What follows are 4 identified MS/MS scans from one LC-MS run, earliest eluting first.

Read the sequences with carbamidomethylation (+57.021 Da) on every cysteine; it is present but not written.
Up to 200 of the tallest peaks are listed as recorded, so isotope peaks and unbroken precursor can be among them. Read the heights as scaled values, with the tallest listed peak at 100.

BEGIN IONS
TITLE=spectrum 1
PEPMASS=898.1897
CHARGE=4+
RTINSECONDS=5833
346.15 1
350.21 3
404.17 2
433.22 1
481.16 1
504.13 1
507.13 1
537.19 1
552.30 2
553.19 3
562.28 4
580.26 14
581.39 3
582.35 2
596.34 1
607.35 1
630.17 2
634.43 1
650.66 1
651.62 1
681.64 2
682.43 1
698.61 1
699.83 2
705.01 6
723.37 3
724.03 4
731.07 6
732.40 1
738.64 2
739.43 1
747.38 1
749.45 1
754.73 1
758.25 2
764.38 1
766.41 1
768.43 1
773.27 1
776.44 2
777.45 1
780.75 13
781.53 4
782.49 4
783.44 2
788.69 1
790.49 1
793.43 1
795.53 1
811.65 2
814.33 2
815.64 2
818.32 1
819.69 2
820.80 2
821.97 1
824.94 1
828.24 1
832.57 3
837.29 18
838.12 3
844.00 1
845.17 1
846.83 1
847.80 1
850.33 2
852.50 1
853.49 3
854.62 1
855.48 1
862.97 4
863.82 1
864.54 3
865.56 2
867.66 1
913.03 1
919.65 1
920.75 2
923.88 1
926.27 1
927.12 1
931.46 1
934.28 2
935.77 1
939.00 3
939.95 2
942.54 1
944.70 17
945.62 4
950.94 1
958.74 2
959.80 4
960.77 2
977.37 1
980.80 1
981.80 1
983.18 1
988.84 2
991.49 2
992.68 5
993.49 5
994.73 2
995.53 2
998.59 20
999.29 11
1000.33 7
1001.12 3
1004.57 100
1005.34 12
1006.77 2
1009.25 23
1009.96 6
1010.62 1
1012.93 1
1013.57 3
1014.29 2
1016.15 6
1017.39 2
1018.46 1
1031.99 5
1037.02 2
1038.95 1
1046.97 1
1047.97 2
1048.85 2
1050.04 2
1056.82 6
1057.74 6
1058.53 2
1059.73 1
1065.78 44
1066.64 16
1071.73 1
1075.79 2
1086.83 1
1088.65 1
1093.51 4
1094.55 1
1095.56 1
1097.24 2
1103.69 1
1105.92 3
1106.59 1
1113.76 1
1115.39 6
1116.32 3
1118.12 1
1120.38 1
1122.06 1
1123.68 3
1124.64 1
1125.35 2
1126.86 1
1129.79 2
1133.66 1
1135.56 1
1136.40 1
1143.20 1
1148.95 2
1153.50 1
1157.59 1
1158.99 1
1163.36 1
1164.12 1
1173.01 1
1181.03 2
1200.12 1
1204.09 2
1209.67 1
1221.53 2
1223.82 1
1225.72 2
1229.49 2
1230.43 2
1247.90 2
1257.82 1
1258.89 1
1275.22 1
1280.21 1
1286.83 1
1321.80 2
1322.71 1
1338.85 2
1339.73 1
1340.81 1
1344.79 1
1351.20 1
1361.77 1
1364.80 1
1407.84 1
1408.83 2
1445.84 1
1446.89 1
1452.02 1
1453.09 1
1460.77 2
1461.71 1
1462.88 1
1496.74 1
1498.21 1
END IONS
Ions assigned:
* 723.37 = y13++
* 780.75 = y14++ +N
* 837.29 = y15++ +L
* 944.70 = y17++ +TN
* 1009.25 = y18++ +E
* 1065.78 = y19++ +L
* 350.21 = b3 +FSD
* 580.26 = b5 +MV
* 776.44 = b7 +PV
* 1004.57 = b9 +DL
* 1016.15 = b18++
* 562.28 = b5-H2O
* 998.59 = y27-H2O+++ or y27-NH3+++
* 581.39 = b5 isotope
* 777.45 = b7 isotope
Potential peptides:
1) FSDMVPVDLENNVLETNLNPSSDTPTHSLIYK: 90%
Molecular formula: C157H245N39O55S
Source protein: L-ribulose-5-phosphate 4-epimerase (araD, Q600L6)
Position in protein: 60-91

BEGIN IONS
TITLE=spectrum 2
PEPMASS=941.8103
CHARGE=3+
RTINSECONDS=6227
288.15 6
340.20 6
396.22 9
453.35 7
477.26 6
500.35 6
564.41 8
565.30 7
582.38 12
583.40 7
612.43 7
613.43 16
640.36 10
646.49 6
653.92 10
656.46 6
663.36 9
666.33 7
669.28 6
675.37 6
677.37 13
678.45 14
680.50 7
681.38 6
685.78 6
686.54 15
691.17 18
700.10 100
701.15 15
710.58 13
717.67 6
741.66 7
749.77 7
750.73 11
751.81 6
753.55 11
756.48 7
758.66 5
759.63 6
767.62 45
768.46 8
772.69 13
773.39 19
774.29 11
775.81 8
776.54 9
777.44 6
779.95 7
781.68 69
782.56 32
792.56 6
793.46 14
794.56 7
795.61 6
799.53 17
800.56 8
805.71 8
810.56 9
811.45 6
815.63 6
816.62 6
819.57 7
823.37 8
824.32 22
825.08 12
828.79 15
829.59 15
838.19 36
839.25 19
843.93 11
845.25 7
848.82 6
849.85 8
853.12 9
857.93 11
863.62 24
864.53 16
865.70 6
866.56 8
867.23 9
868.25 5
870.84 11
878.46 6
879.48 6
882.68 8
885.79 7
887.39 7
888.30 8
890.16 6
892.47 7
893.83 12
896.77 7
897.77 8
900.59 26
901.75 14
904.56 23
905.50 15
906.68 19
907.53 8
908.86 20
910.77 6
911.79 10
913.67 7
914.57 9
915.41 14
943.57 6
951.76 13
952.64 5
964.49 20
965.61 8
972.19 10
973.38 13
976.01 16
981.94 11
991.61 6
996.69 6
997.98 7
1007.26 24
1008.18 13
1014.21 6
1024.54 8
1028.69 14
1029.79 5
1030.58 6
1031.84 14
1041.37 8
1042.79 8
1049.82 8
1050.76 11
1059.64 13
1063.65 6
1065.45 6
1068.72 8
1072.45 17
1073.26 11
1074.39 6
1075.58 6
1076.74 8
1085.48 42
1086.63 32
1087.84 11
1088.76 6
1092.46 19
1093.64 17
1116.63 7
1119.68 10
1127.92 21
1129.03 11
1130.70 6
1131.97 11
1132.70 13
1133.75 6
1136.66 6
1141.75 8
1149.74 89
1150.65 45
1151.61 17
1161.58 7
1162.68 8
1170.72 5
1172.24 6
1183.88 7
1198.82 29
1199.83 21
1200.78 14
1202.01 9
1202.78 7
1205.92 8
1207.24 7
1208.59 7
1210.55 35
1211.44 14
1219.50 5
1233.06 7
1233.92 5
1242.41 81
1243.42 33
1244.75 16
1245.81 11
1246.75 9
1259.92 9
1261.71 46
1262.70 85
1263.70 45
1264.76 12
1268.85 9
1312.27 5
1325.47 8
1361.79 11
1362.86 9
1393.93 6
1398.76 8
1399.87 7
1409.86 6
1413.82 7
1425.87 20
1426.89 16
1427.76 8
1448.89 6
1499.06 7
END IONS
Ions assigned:
* 564.41 = y4
* 677.37 = y5 +L
* 863.62 = y6 +W
* 964.49 = y7 +T
* 1092.46 = y8 +Q
* 1149.74 = y9 +G
* 1262.70 = y10 +L
* 1425.87 = y11 +Y
* 951.76 = y15++
* 1242.41 = y20++
* 680.50 = b6
* 793.46 = b7 +I
* 1132.70 = b10 +EPL
* 1261.71 = b11 +E
* 1398.76 = b12 +H
* 700.10 = b12++
* 781.68 = b13++ +Y
* 838.19 = b14++ +L
* 1268.85 = b21++
* 1325.47 = b22++ +I
* 663.36 = b6-NH3
* 904.56 = b8-H2O
* 1244.75 = y10-H2O or b11-NH3
* 794.56 = b7 isotope
* 864.53 = y6 isotope
* 905.50 = b8-H2O isotope
* 965.61 = y7 isotope
* 1133.75 = b10 isotope
* 1150.65 = y9 isotope
* 1263.70 = y10 isotope
* 1399.87 = b12 isotope
* 1426.89 = y11 isotope
Potential peptides:
1) [Gln->pyro-Glu]-QTKPNQIEPLEHYLGQTWLM[Oxidation]EIR: 99%
Molecular formula: C127H195N33O38S
Source protein: P110 membrane protein (p110, Q600G1)
Position in protein: 1276-1298

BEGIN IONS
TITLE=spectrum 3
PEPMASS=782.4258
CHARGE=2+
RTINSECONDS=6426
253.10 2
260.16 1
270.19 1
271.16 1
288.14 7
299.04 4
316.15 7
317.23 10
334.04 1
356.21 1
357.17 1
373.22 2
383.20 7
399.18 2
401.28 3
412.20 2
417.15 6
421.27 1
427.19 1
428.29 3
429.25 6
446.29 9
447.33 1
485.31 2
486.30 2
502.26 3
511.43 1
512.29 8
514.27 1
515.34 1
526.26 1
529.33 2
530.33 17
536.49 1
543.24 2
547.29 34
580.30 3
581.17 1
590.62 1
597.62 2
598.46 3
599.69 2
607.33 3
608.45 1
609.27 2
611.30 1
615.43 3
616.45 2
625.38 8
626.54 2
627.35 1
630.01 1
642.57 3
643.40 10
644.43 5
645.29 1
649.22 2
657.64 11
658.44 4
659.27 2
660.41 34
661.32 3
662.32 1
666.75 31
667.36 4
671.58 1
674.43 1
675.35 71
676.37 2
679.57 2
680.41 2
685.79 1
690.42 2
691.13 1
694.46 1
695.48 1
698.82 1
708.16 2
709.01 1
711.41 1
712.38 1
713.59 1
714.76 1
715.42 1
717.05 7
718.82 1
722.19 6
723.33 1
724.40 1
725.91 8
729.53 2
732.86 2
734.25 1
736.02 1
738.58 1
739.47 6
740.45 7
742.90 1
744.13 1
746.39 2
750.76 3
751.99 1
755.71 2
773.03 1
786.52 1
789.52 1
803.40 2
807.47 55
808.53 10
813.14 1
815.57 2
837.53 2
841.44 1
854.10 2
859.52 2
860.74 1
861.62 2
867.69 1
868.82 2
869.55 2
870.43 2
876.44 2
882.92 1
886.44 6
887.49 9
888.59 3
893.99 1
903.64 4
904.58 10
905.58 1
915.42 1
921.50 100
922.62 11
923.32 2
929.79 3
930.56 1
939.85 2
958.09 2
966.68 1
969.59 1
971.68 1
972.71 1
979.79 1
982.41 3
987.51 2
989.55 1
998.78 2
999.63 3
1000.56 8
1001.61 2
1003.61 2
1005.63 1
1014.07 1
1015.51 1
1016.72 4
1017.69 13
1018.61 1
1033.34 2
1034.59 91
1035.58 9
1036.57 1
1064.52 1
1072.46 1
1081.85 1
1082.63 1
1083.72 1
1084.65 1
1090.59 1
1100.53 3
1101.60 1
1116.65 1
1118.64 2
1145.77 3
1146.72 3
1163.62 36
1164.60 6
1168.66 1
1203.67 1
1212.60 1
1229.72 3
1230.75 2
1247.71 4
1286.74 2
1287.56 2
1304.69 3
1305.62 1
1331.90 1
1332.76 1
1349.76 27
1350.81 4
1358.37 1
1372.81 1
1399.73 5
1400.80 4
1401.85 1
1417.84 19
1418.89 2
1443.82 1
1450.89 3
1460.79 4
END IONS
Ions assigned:
* 317.23 = y3 +GIK
* 446.29 = y4 +E
* 547.29 = y5 +T
* 660.41 = y6 +L
* 807.47 = y7 +F
* 921.50 = y8 +N
* 1034.59 = y9 +L
* 1163.62 = y10 +E
* 1349.76 = y11 +W
* 675.35 = y11++
* 1450.89 = y12 +T
* 725.91 = y12++
* 401.28 = b3 +ITW
* 643.40 = b5 +EL
* 1017.69 = b8 +NFL
* 1118.64 = b9 +T
* 1247.71 = b10 +E
* 1304.69 = b11 +G
* 1417.84 = b12 +I
* 428.29 = y4-H2O
* 429.25 = y4-NH3
* 529.33 = y5-H2O
* 1146.72 = y10-NH3
* 383.20 = b3-H2O
* 512.29 = b4-H2O
* 625.38 = b5-H2O
* 739.47 = b6-H2O
* 740.45 = b6-NH3
* 886.44 = b7-H2O
* 887.49 = b7-NH3
* 999.63 = b8-H2O
* 1000.56 = b8-NH3
* 1100.53 = b9-H2O
* 1229.72 = b10-H2O
* 1287.56 = b11-NH3
* 1399.73 = b12-H2O
* 373.22 = a3
* 502.26 = a4
* 615.43 = a5
* 530.33 = b4 or y5-NH3
* 904.58 = b7 or y8-NH3
* 447.33 = y4 isotope
* 626.54 = b5-H2O isotope
* 644.43 = b5 isotope
* 661.32 = y6 isotope
* 808.53 = y7 isotope
* 888.59 = b7-NH3 isotope
* 922.62 = y8 isotope
* 1001.61 = b8-NH3 isotope
* 1018.61 = b8 isotope
* 1035.58 = y9 isotope
* 1164.60 = y10 isotope
* 1230.75 = b10-H2O isotope
* 1305.62 = b11 isotope
* 1350.81 = y11 isotope
* 1418.89 = b12 isotope
Potential peptides:
1) ITWELNFLTEGIK: 99%
Molecular formula: C74H114N16O21
Source protein: Elongation factor P (efp, Q600M5)
Position in protein: 98-110

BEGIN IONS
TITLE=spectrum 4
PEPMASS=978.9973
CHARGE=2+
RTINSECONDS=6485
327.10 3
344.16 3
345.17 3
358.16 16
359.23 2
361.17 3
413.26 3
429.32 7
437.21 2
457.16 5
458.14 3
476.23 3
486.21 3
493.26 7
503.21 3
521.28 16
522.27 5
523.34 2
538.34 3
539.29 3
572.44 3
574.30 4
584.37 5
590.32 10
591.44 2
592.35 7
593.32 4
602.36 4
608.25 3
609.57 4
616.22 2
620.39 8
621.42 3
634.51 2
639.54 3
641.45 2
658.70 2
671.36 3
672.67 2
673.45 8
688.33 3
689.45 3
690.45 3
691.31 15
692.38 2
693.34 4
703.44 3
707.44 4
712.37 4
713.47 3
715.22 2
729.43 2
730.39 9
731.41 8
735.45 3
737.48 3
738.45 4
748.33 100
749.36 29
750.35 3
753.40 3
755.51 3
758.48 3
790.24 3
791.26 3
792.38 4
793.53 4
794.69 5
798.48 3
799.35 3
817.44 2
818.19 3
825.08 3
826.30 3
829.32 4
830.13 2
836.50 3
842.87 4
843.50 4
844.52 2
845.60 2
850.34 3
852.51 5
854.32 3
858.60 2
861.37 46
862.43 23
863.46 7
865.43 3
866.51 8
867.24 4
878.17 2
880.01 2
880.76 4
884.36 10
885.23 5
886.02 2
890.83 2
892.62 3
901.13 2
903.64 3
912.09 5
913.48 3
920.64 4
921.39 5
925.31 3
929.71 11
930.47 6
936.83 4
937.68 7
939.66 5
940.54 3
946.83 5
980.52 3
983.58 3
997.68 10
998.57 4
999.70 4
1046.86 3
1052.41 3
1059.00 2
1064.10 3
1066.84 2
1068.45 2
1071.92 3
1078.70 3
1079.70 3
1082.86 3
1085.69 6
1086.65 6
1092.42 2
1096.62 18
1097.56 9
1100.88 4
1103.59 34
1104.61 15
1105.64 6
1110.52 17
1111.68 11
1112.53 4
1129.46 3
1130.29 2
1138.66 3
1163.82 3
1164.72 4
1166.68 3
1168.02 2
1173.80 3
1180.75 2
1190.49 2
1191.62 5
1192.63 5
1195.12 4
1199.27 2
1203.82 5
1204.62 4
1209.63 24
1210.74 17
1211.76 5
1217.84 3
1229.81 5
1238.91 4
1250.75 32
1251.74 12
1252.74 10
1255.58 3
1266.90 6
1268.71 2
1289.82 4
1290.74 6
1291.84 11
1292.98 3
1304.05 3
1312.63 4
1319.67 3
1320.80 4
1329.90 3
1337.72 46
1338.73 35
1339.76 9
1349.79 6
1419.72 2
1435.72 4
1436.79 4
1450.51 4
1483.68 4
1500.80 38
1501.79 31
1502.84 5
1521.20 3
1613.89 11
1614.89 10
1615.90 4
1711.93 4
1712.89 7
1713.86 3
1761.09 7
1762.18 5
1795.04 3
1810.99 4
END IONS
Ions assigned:
* 361.17 = y3 +DVK
* 476.23 = y4 +D
* 590.32 = y5 +N
* 691.31 = y6 +T
* 748.33 = y7 +G
* 861.37 = y8 +L
* 1103.59 = y10 +EL
* 1250.75 = y11 +F
* 1337.72 = y12 +S
* 1500.80 = y13 +Y
* 1613.89 = y14 +L
* 929.71 = y16++ +PF
* 620.39 = b5
* 707.44 = b6 +S
* 983.58 = b8 +FE
* 1096.62 = b9 +L
* 1209.63 = b10 +L
* 1711.93 = b15
* 1810.99 = b16 +V
* 673.45 = y6-H2O
* 730.39 = y7-H2O
* 843.50 = y8-H2O
* 1319.67 = y12-H2O
* 602.36 = b5-H2O
* 836.50 = b7-H2O
* 1349.79 = b12-H2O
* 429.32 = a4
* 592.35 = a5
* 591.44 = y5 isotope
* 621.42 = b5 isotope
* 692.38 = y6 isotope
* 749.36 = y7 isotope
* 862.43 = y8 isotope
* 1097.56 = b9 isotope
* 1104.61 = y10 isotope
* 1210.74 = b10 isotope
* 1251.74 = y11 isotope
* 1338.73 = y12 isotope
* 1501.79 = y13 isotope
* 1614.89 = y14 isotope
Potential peptides:
1) VPFLYSFELLGTNDDVK: 99%
Molecular formula: C92H137N19O28
Source protein: Protein NrdI (nrdI, Q601P4)
Position in protein: 129-145

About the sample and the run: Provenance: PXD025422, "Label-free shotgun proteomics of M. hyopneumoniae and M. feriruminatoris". Organisms in this study: Mesomycoplasma hyopneumoniae 232 and Mycoplasma feriruminatoris. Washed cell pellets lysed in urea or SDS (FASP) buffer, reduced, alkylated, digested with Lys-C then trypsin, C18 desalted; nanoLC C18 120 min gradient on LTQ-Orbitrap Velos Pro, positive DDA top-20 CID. Experimental condition: strain: 232; material: cells; medium: Hayflick medium without glucose with 0.5% sodium pyruvate; time: 48 h growth. Enzyme: trypsin. Measured on LTQ Orbitrap Velos (CID). MS2 resolution: low (0.5 m/z tolerance).